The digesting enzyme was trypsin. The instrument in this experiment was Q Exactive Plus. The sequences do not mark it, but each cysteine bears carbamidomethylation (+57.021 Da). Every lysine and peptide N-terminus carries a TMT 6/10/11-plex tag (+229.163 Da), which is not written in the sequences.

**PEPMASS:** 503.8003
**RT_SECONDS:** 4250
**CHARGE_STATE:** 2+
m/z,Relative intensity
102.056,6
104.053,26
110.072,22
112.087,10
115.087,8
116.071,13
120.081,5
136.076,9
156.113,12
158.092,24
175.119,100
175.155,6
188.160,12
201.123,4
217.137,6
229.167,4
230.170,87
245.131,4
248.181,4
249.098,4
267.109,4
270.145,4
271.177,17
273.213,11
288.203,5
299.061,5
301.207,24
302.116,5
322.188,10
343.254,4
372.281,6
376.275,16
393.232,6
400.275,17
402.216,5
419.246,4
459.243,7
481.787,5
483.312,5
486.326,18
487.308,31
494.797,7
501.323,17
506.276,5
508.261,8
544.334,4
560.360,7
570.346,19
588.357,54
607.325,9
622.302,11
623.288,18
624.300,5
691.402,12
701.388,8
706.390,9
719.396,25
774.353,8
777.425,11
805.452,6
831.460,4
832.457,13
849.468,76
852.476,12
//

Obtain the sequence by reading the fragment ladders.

Precursor: m/z 503.8003; charge: 2+; neutral mass: 1005.586 Da.

y series, C-terminal end first, starting from the mass of water plus a proton (19.018):
y1 175.119: +156.101 = R
y2 288.203: +113.084 = L/I
y3 419.246: +131.043 = M
y4 506.276: +87.030 = S
y5 607.325: +101.049 = T
y6 706.390: +99.065 = V
From the last y ion to the whole peptide (MH+): 300.20 = A with the terminal +229.16

b ladder, read from the N-terminal end, beginning with a proton (1.007):
b1 301.207: +300.200 = A with the terminal +229.16
b2 400.275: +99.068 = V
b3 501.323: +101.048 = T
b4 588.357: +87.034 = S
b5 719.396: +131.039 = M
Last b -> MH+ - H2O (whole peptide): 269.19 = possibly L/I + R (order not shown)

Match: AVTSMLR, calculated mass 1005.584 Da. The mass differences alone cannot distinguish L from I.

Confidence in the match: 99%
Peak assignments:
104.053 → imm(M)
112.087 → imm(R-NH3)
158.092 → y1-NH3+
175.119 → y1+
201.123 → int VT
230.170 → cleaved tag
245.131 → y4-NH3++
271.177 → y2-NH3+
273.213 → a1+
288.203 → y2+
301.207 → b1+
372.281 → a2+
400.275 → b2+
402.216 → y3-NH3+
419.246 → y3+
483.312 → b3-H2O+
494.797 → prec-H2O++
501.323 → b3+
506.276 → y4+
560.360 → a4+
570.346 → b4-H2O+
588.357 → b4+
607.325 → y5+
691.402 → a5+
701.388 → b5-H2O+
706.390 → y6+
719.396 → b5+